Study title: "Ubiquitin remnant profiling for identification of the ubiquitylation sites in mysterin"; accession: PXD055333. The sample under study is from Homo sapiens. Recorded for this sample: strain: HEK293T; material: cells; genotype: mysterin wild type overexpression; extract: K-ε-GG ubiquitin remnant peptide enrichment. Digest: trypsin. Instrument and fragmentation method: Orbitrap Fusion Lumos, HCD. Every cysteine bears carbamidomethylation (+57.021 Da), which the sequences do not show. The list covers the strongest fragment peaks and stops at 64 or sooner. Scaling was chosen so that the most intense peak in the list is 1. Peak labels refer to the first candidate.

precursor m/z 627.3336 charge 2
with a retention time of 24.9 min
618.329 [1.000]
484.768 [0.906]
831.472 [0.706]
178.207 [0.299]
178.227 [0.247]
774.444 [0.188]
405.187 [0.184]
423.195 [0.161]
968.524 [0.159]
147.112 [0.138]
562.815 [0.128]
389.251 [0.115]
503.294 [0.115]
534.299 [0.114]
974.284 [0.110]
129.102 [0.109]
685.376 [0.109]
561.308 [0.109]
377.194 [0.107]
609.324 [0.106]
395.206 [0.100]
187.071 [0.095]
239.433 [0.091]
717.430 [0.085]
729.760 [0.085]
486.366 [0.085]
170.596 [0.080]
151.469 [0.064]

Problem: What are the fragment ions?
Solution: 618.329 p-H2O 2+, 484.768 y8 2+, 831.472 y7, 774.444 y6, 405.187 b4-H2O, 423.195 b4, 968.524 y8, 147.112 y1, 562.815 y10 2+, 389.251 y2, 503.294 y3, 534.299 y9 2+, 129.102 y1-H2O, 395.206 a4, 187.071 b2, 717.430 y5

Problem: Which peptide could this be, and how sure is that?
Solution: EGVHGGTLNK(gg)K
Probability correct: 0.99

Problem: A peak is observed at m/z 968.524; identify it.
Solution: m/z 968.524 is y8: the last 8 residues (HGGTLNKK), charge 1+.

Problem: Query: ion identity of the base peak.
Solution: The signal at m/z 618.329 is annotated p-H2O 2+: the whole peptide after loss of water.